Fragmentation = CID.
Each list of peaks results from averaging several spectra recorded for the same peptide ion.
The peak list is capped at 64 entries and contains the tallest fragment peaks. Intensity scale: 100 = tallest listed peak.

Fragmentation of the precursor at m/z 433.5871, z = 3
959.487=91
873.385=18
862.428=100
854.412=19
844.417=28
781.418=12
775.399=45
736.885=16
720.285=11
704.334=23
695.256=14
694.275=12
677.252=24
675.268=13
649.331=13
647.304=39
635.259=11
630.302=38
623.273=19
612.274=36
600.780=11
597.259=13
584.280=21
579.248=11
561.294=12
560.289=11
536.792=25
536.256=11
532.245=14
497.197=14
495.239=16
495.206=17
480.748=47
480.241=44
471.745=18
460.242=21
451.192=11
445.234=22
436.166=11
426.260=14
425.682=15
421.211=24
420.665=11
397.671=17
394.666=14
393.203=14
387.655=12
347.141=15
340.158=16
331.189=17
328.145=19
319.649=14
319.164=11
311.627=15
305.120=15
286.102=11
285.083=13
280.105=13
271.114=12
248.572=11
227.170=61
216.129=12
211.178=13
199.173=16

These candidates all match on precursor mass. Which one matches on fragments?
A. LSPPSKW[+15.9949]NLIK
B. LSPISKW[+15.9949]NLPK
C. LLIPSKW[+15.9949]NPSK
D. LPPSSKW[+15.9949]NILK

Option: C; peptide: LLIPSKW[+15.9949]NPSK. Counting the matched b and y ions gives 0 for A, 1 for B, 9 for C and 0 for D.

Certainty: firm
Peak labels:
y3	331.189
y4	445.234
y5	647.304
y6	775.399
y7	862.428
y8	959.487
y8++	480.241
y9++	536.792
b2	227.170
y2-H2O	216.129
y7-H2O	844.417
a2	199.173
internal IPSK	426.260
internal SKW[+15.9949]N	532.245
y8++ iso1	480.748